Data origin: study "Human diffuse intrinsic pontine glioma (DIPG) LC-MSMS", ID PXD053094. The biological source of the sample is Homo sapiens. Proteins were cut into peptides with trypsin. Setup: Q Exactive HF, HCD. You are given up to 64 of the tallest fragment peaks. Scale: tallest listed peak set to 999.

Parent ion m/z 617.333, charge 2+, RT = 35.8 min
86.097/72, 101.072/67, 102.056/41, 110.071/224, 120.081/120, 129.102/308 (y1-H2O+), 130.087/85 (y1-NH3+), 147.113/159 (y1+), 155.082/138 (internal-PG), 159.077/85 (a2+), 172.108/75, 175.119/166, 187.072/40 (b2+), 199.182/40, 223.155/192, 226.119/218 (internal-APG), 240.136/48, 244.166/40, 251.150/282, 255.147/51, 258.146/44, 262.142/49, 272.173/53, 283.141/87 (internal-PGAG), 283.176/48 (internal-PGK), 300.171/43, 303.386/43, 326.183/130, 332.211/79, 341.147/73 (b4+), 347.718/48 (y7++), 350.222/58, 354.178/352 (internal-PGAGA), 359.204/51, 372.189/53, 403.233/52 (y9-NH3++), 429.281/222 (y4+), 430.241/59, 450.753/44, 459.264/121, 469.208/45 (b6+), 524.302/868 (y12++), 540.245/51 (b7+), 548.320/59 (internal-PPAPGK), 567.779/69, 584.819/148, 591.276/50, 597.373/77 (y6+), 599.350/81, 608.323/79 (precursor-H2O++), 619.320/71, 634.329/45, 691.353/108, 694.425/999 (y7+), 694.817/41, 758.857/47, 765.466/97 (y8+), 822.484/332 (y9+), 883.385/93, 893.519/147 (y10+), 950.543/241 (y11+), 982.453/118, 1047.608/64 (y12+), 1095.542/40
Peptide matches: {"DAPGAGAPPAPGKK": 0.99}
PTMs: none
Chemical formula: C54H88N16O17
Calculated mass: 1232.6513 Da
Intensity explained: 61%
Bond coverage: 9 of 13
Organism: Homo sapiens
Precursor neutral mass: 1232.651 Da
Order not fixed by the main ion series: D1-A2, P9-A10, P11-K13